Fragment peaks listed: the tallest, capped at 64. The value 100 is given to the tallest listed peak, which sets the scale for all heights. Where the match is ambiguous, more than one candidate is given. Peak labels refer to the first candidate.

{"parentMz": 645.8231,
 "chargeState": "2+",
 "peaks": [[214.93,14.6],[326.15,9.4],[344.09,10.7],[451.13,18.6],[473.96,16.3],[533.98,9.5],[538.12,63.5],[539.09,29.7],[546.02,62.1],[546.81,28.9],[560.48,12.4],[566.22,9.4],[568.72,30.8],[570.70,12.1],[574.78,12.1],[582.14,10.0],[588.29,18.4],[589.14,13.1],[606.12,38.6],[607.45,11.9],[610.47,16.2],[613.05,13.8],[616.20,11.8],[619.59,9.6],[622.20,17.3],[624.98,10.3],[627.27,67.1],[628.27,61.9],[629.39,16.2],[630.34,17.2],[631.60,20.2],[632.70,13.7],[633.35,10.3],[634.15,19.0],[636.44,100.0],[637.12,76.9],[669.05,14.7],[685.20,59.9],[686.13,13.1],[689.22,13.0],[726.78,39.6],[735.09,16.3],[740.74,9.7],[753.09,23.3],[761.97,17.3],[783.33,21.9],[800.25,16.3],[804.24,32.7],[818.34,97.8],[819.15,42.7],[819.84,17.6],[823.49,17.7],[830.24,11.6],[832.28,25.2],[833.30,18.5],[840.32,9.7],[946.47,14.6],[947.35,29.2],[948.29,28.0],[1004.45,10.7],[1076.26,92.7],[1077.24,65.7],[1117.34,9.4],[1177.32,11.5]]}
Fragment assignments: precursor-H2O²⁺ (636.44); y8 (1076.26); y8 isotope (1077.24); y4 (538.12); y5 (685.20); b5 (606.12); y4 isotope (539.09); y7 (947.35); y6 (832.28); b6 (753.09); y3 (451.13); b2 (214.93); y5 isotope (686.13); y9 (1177.32); b3 (344.09); b7 (840.32)
Rank 1: LTEDFFSYLR (0.99)
Chemical formula: C61H87N13O18
Monoisotopic mass: 1289.6292 Da
Precursor error: +1.9 ppm
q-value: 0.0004
Species: Ceratopteris richardii
Stretches of unproven order: Y8-R10

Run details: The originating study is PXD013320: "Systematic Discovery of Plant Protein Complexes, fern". Biological source: Ceratopteris richardii. Sample conditions: run type: fraction series; material: frond extract; extract: native extract, size exclusion chromatography. The peptides result from digestion with trypsin. MS used: Orbitrap Fusion. The fragment scans are low resolution (about ±0.5 m/z).